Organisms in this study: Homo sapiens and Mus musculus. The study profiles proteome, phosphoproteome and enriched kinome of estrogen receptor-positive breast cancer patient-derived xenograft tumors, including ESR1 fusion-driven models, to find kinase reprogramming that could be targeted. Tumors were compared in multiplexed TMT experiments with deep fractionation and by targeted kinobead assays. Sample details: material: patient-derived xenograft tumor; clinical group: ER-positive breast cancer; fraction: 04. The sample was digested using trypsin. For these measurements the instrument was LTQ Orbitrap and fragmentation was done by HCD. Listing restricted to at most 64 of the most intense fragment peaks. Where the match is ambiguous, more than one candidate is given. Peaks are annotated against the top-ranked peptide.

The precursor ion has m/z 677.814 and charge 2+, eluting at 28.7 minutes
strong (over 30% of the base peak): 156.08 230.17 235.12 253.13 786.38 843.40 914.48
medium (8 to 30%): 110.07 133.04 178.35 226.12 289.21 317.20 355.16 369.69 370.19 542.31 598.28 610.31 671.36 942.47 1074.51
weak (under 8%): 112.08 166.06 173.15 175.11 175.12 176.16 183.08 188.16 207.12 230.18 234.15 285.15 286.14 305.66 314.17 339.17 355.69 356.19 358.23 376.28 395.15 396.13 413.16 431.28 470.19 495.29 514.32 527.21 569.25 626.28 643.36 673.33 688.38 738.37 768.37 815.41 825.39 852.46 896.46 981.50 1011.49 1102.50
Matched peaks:
156.08: y1 +H
253.13: y2 +P
413.16: y3 +C(cam)
569.25: y5 +GV
317.20: b1 +(tmt)-S
542.31: b3 +PQ
671.36: b4 +E
786.38: b5 +D
843.40: b6 +G
942.47: b7 +V
1102.50: b8 +C(cam)
235.12: y2-H2O
395.15: y3-H2O
768.37: b5-H2O
825.39: b6-H2O
289.21: a1
514.32: a3
643.36: a4
815.41: a6
914.48: a7
1074.51: a8
226.12: int PQ
355.16: int PQE
470.19: int PQED
527.21: int PQEDG
626.28: int PQEDGV
110.07: immonium H
133.04: immonium C(cam)
230.17: whole tag
Rank 1: (tmt)-SPQEDGVC(cam)PH [0.99]
Mods: a TMT 6/10/11-plex tag on the N-terminus and carbamidomethylation on C8; Chemical formula: C53[13C]4H88N15[15N]O20S; Monoisotopic mass: 1353.6186 Da; Intensity explained: 76%; Bonds covered: 8 of 9; Source protein: Sorting nexin-8 (Snx8, Q8CFD4); Neutral mass: 1353.613 Da